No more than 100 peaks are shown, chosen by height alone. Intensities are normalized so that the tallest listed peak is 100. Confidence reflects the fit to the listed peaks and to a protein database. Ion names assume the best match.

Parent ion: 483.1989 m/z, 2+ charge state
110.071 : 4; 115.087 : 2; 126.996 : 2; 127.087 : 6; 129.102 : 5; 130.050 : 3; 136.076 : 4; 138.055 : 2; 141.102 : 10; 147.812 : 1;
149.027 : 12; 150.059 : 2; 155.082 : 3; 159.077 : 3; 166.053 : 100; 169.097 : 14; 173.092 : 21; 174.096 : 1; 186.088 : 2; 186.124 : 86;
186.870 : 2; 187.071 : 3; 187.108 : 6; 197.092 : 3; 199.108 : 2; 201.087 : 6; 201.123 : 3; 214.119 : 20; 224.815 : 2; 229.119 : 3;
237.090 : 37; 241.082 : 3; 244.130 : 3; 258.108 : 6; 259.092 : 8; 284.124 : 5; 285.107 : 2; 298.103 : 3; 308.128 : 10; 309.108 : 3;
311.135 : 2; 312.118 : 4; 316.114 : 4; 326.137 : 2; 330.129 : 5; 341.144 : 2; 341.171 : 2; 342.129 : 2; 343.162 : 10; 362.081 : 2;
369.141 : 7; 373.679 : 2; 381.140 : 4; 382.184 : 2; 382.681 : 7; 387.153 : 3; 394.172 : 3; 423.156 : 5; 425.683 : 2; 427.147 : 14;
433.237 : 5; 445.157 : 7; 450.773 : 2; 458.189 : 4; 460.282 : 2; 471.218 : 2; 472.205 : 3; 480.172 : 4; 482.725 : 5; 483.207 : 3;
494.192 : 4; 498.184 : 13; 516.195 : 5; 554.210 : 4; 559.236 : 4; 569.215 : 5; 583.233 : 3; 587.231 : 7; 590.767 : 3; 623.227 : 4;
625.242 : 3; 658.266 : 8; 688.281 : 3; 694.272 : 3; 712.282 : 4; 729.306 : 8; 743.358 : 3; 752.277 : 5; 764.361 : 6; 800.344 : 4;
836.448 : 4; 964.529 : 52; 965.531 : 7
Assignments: [(166.053, "y(1)+"), (237.090, "y(2)+"), (308.128, "y(3)+"), (423.156, "y(4)+"), (494.192, "y(5)+"), (752.277, "y(7)+"), (214.119, "b(2)+"), (343.162, "b(3)+"), (472.205, "b(4)+"), (658.266, "b(6)+"), (729.306, "b(7)+"), (800.344, "b(8)+"), (173.092, "y(2)-CH4SO+"), (244.130, "y(3)-CH4SO+"), (559.236, "y(6)-CH4SO+"), (688.281, "y(7)-CH4SO+"), (197.092, "b(2)-NH3+"), (326.137, "b(3)-NH3+"), (712.282, "b(7)-NH3+"), (186.124, "a(2)+"), (159.077, "AD-CO internal"), (187.071, "AD internal"), (201.087, "EA internal"), (201.123, "VE-CO internal"), (229.119, "VE internal"), (241.082, "EE-H2O internal"), (258.108, "ADA internal"), (259.092, "EE internal"), (298.103, "EAD-H2O internal"), (312.118, "EEA-H2O internal"), (316.114, "EAD internal"), (330.129, "EEA internal"), (387.153, "EADA internal"), (445.157, "EEAD internal"), (174.096, "y(2)-CH4SO+ M+1")]
Best candidate: NVEEADAAM(ox)
ID confidence: confident, 99%
Modifications: oxidation on M9 | Formula: C37H60N10O18S | Calculated mass: 964.3808 Da | Matched intensity: 58% | Organism: Homo sapiens | Neutral mass: 964.383 Da

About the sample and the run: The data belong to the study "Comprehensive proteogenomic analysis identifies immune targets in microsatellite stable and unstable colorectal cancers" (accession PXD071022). Organism: Homo sapiens. Recorded for this sample: material: primary tumor tissue (large intestine); clinical group: colorectal adenocarcinoma; extract: HLA class I peptides (W6/32 immunoprecipitation). Data were acquired on peptides that had not been treated with a protease. Data acquired on Orbitrap Ascend.